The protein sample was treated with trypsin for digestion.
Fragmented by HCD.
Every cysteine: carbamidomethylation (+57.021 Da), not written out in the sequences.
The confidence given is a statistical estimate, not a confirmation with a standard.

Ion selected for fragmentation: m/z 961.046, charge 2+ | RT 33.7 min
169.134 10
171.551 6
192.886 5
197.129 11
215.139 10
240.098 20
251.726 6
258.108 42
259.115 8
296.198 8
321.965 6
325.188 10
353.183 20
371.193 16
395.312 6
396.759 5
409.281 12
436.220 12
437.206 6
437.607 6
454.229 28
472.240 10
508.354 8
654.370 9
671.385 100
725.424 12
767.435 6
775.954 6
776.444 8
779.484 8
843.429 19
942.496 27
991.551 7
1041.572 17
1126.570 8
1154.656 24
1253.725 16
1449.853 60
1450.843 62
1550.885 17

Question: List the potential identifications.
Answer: EQITPVVLVVGDPGRVDK
Probability: 0.99

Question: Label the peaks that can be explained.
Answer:
* 169.134 = internal-PV-28
* 197.129 = internal-PV
* 215.139 = internal-IT
* 240.098 = b2-18
* 258.108 = b2
* 296.198 = internal-PVV
* 353.183 = b3-18
* 371.193 = b3
* 409.281 = internal-PVVL
* 454.229 = b4-18
* 472.240 = b4
* 508.354 = internal-PVVLV
* 671.385 = y6
* 725.424 = y14(2+)
* 767.435 = b7
* 775.954 = y15(2+)
* 843.429 = y8
* 942.496 = y9
* 1041.572 = y10
* 1154.656 = y11
* 1253.725 = y12
* 1449.853 = y14
* 1550.885 = y15

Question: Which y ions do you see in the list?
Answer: y6, y8, y9, y10, y11, y12, y14 and y15.

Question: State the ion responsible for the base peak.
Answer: Ion y6 is the peak at m/z 671.385: the last 6 residues (PGRVDK), charge 1+.